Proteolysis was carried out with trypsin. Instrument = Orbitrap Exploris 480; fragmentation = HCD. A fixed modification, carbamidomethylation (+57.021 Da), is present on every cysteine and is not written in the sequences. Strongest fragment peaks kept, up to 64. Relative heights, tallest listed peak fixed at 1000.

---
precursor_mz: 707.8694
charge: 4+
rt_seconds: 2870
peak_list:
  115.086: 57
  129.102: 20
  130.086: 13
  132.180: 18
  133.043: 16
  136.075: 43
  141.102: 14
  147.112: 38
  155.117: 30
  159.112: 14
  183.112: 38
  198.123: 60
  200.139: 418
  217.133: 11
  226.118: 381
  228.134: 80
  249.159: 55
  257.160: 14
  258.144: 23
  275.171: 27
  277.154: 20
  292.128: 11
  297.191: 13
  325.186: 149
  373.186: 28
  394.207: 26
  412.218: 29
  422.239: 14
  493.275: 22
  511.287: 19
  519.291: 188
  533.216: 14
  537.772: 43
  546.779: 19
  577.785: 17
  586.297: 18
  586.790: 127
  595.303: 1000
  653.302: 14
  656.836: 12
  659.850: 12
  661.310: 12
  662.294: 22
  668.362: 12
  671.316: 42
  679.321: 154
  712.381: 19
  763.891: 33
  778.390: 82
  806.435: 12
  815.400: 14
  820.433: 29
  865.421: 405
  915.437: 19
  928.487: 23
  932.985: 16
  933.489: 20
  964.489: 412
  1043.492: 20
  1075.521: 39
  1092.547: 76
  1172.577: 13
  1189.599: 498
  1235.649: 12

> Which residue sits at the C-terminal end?
Lysine, K.

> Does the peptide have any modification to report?
No, none.

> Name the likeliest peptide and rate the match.
#1 IYQTATHLPKVCNIPQVSVCPFQK | high

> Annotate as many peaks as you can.
129.10 -> y1-18, 130.09 -> y1-17, 133.04 -> Imm-C(cam), 136.08 -> Imm-Y, 147.11 -> y1, 198.12 -> internal-PQ-28, 200.14 -> internal-NI-28, 226.12 -> internal-PQ, 228.13 -> internal-NI, 249.16 -> a2, 257.16 -> y2-18, 258.14 -> y2-17, 275.17 -> y2, 277.15 -> b2, 292.13 -> internal-YQ, 325.19 -> internal-NIP, 373.19 -> internal-PFQ, 412.22 -> internal-PQVS, 422.24 -> y3, 511.29 -> internal-PQVSV, 519.29 -> y4, 533.22 -> internal-CPFQ, 537.77 -> y9-18^2, 546.78 -> y9^2, 586.30 -> y10-18^2, 586.79 -> y10-17^2, 595.30 -> y10^2, 662.29 -> y5-17, 671.32 -> internal-PQVSVC, 679.32 -> y5, 712.38 -> internal-PKVCNI, 763.89 -> b13^2, 778.39 -> y6, 815.40 -> b7, 820.43 -> b14^2, 865.42 -> y7, 928.49 -> b8, 932.99 -> b16^2, 933.49 -> b16^2 iso1, 964.49 -> y8, 1075.52 -> y9-17, 1092.55 -> y9, 1172.58 -> y10-17, 1189.60 -> y10

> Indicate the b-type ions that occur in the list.
b2, b7, b8, b13, b14 and b16.

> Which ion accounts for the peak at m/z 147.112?
The annotation at m/z 147.112 is y1, which stands for the last residue (K), charge 1+.